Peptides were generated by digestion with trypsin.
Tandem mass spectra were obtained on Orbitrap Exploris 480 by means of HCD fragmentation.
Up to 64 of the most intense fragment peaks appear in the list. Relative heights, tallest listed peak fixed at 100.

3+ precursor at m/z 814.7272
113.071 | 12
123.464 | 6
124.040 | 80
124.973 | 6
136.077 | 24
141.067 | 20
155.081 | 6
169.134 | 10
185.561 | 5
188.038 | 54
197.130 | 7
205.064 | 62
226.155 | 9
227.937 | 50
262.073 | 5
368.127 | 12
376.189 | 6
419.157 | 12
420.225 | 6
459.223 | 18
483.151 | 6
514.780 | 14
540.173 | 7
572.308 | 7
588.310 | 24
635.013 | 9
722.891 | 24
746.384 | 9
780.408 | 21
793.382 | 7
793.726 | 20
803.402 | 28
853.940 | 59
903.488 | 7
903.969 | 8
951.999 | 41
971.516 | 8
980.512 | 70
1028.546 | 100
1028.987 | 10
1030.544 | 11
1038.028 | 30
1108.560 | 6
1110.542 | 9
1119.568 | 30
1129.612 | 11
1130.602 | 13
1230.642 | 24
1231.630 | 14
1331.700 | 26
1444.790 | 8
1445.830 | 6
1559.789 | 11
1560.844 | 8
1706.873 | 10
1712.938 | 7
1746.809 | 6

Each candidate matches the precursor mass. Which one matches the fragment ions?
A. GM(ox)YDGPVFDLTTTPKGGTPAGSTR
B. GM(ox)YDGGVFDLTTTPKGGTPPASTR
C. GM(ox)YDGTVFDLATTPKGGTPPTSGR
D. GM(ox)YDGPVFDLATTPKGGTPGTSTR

The answer is A. b and y ions matched to peaks: 24 for A, 9 for B, 9 for C and 16 for D.

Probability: 99%
Marked peaks: [(420.225, "y_4"), (588.310, "y_6"), (746.384, "y_8"), (803.402, "y_9"), (1028.546, "y_11"), (514.780, "y_11(2+)"), (1129.612, "y_12"), (1230.642, "y_13"), (1331.700, "y_14"), (1444.790, "y_15"), (722.891, "y_15(2+)"), (1559.789, "y_16"), (780.408, "y_16(2+)"), (1706.873, "y_17"), (853.940, "y_17(2+)"), (903.488, "y_18(2+)"), (951.999, "y_19(2+)"), (980.512, "y_20(2+)"), (1038.028, "y_21(2+)"), (1119.568, "y_22(2+)"), (205.064, "b_2"), (368.127, "b_3"), (483.151, "b_4"), (540.173, "b_5"), (971.516, "y_20-18(2+)"), (1110.542, "y_22-18(2+)"), (141.067, "b_2-64"), (419.157, "b_4-64"), (155.081, "int. GP"), (169.134, "int. PV-28"), (197.130, "int. PV"), (226.155, "int. PK"), (376.189, "int. FDL"), (459.223, "int. PVFD"), (572.308, "int. PVFDL"), (136.077, "immonium Y")]